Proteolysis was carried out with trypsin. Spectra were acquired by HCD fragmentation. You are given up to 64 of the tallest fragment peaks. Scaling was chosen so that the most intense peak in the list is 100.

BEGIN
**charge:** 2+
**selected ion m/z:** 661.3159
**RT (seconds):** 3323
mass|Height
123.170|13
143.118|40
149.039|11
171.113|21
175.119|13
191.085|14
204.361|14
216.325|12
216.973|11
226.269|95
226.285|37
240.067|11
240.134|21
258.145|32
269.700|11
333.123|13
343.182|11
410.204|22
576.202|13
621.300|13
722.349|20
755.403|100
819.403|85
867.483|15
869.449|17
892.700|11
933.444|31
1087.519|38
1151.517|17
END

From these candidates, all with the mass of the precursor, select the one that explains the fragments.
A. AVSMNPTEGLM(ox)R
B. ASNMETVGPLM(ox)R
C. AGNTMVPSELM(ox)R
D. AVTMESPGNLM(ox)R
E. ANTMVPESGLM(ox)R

Answer: A, AVSMNPTEGLM(ox)R. Totals of matched b and y ions: 9 for A, 1 for B, 1 for C, 3 for D and 1 for E.

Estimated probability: 99%
Fragment ions: 143.118 a2, 171.113 b2, 175.119 y1, 240.134 b3-H2O, 258.145 b3, 333.123 internal SMN, 410.204 y7 2+, 621.300 y5, 722.349 y6, 755.403 y7-CH4SO, 819.403 y7, 869.449 y8-CH4SO, 933.444 y8, 1087.519 y10-CH4SO, 1151.517 y10